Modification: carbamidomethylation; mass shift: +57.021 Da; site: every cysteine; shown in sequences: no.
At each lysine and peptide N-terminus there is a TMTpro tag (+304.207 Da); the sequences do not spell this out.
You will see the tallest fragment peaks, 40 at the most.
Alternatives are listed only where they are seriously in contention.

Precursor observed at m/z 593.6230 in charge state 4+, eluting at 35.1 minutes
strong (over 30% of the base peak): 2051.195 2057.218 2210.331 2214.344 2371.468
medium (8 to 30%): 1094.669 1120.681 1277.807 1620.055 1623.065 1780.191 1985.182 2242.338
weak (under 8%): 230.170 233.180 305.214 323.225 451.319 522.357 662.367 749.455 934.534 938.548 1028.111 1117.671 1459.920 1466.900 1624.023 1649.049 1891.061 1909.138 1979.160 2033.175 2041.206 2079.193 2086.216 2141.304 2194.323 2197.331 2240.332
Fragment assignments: y1 451.32, y2 522.36, y6 1277.81, b3 662.37, b4 1094.67, b6 1624.02, precursor 2371.47, cleaved tag 305.21
Peptide call: EEVKPKPEAK
Confidence: good, 85%
Modifications: only the fixed ones; Formula: C83[13C]28H187N17[15N]8O29; Precursor error: +0.0 ppm; Intensity explained: 18%; Backbone bonds with an ion: 5 of 9; Organism: Rattus norvegicus; Specificity: one end was not made by the enzyme; Order not fixed by the main ion series: E1-V3, P5-K6, P7-E8

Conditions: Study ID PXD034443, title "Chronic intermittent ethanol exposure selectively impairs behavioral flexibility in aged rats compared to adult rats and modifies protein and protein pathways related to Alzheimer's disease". Species: Rattus norvegicus. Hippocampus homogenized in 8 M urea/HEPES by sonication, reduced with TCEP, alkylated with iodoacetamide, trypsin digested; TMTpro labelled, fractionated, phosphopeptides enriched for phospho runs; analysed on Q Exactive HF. Experimental condition: material: hippocampus; time: aged (70 weeks old at start); tmt mix: ethanol gavage and water gavage rats; fraction: 17. The protease here was trypsin. Analysis was carried out on Q Exactive HF.